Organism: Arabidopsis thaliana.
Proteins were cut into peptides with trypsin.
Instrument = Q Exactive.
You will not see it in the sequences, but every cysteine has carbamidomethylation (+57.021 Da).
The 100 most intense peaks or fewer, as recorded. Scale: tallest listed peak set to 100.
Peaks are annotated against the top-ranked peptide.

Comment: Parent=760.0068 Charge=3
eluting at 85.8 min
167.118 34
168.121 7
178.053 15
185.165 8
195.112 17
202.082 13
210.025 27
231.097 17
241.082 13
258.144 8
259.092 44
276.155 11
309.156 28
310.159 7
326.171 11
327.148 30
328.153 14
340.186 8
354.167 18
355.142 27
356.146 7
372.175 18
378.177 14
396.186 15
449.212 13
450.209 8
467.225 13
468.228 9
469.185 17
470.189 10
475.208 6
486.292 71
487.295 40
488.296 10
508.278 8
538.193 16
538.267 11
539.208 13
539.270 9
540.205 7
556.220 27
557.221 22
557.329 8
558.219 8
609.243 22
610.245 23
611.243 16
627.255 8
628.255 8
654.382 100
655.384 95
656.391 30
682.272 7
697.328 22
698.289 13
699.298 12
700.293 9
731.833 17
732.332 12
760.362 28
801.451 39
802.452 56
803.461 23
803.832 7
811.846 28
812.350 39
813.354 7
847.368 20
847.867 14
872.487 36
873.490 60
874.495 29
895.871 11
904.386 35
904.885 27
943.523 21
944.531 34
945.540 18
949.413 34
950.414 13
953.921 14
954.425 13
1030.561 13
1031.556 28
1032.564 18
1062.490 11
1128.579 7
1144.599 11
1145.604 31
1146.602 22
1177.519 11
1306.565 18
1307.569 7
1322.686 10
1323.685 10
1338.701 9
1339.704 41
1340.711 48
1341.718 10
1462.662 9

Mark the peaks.
697.328 [y6]; 812.350 [y7]; 949.413 [y8]; 475.208 [y8^2+]; 1062.490 [y9]; 1177.519 [y10]; 1306.565 [y11]; 1462.662 [y13]; 731.833 [y13^2+]; 811.846 [y14^2+]; 847.368 [y15^2+]; 904.386 [y16^2+]; 953.921 [y17^2+]; 259.092 [b2]; 372.175 [b3]; 895.871 [y16-NH3^2+]; 241.082 [b2-H2O]; 354.167 [b3-H2O]; 231.097 [a2]; 732.332 [y13^2+ iso1]; 813.354 [y7 iso1]; 847.867 [y15^2+ iso1]; 904.885 [y16^2+ iso1]; 950.414 [y8 iso1]; 954.425 [y17^2+ iso1]; 1307.569 [y11 iso1]

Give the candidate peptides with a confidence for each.
EEIVNACGVEDIHDGTNYSR
Confidence: 99%

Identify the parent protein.
Dynamin-like protein ARC5 (ARC5, Q84N64), residues 467 to 486; it is shared, with other genes numbering 3.

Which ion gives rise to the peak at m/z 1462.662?
Peak at m/z 1462.662, assigned y13: the last 13 residues (GVEDIHDGTNYSR), charge 1+.